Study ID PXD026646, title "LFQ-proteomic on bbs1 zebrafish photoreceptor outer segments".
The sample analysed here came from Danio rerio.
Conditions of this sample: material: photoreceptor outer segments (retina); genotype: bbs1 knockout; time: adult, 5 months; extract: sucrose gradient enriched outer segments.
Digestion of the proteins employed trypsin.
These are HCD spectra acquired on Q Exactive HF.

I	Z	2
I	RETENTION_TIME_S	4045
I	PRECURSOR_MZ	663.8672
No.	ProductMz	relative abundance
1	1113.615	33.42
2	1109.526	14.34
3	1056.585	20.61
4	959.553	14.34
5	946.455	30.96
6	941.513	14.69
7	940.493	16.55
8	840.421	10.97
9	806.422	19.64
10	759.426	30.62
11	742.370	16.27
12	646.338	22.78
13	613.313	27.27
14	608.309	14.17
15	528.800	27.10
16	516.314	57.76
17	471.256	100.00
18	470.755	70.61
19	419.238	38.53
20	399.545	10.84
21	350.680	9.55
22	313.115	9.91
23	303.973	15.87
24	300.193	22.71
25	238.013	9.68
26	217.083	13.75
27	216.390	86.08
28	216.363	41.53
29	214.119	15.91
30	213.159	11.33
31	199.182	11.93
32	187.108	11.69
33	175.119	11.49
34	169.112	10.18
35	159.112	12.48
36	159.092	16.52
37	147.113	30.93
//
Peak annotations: 147.113 is y1, 646.338 is y5, 759.426 is y6, 959.553 is y8, 1056.585 is y9, 528.800 is y9^2, 1113.615 is y10, 214.119 is b2
Sequences that fit:
1. VNGPSLLEQEIK (prob. 99%)
Modified residues: none
Elemental formula: C58H99N15O20
Precursor mass error: +0.6 ppm
Share of listed intensity explained: 21%
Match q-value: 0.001
Protein's organism: Danio rerio
Observed mass: 1325.720 Da
Order not shown by the fragments: V1-N2, S5-L6, E8-I11